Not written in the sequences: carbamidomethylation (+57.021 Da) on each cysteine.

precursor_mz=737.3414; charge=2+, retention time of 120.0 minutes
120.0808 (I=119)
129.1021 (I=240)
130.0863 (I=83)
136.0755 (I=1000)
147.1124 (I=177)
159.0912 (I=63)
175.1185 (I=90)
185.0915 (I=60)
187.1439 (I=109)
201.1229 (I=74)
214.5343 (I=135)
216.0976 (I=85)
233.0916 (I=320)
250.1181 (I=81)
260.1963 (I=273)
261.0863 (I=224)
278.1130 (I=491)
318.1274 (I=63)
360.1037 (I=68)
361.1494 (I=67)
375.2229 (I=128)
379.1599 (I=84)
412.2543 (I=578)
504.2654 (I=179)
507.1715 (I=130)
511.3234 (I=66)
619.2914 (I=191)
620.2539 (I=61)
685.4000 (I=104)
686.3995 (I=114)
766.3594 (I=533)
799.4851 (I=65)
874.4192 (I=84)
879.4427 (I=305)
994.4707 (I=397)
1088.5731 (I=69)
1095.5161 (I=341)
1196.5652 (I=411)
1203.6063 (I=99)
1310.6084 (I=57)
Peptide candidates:
  YNTTDLFDQ(+0.98)DLK | 99%
Formula: C65H96N14O25
Calculated mass: 1472.6671 Da
Backbone bonds with an ion: 11 of 11
Order not fixed by the main ion series: none
Assignments:
120.0808 (I=119) imm F
129.1021 (I=240) y1-H2O
130.0863 (I=83) y1-NH3
136.0755 (I=1000) imm Y
147.1124 (I=177) y1
159.0912 (I=63) unassigned
175.1185 (I=90) unassigned
185.0915 (I=60) unassigned
187.1439 (I=109) unassigned
201.1229 (I=74) unassigned
214.5343 (I=135) unassigned
216.0976 (I=85) int NT
233.0916 (I=320) unassigned
250.1181 (I=81) a2
260.1963 (I=273) y2
261.0863 (I=224) b2-NH3
278.1130 (I=491) b2
318.1274 (I=63) int TTD
360.1037 (I=68) int DQ(+0.98)D
361.1494 (I=67) b3-H2O
375.2229 (I=128) y3
379.1599 (I=84) b3
412.2543 (I=578) unassigned
504.2654 (I=179) y4
507.1715 (I=130) int FDQ(+0.98)D
511.3234 (I=66) unassigned
619.2914 (I=191) y5
620.2539 (I=61) unassigned
685.4000 (I=104) unassigned
686.3995 (I=114) unassigned
766.3594 (I=533) y6
799.4851 (I=65) unassigned
874.4192 (I=84) unassigned
879.4427 (I=305) y7
994.4707 (I=397) y8
1088.5731 (I=69) unassigned
1095.5161 (I=341) y9
1196.5652 (I=411) y10
1203.6063 (I=99) unassigned
1310.6084 (I=57) y11

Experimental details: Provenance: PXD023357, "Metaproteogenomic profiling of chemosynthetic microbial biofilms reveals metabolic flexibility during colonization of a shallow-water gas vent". Sample details: organism: microbial mat metagenome (Epsilon- and Gammaproteobacteria); material: filamentous microbial biofilm; setting: shallow-water marine gas vent, about 3 m depth; extract: total protein, Laemmli buffer and urea, in-gel trypsin digest; method: label-free nanoLC-MS/MS, C18, Q Exactive HF, data-dependent acquisition. Protein digestion was performed with trypsin.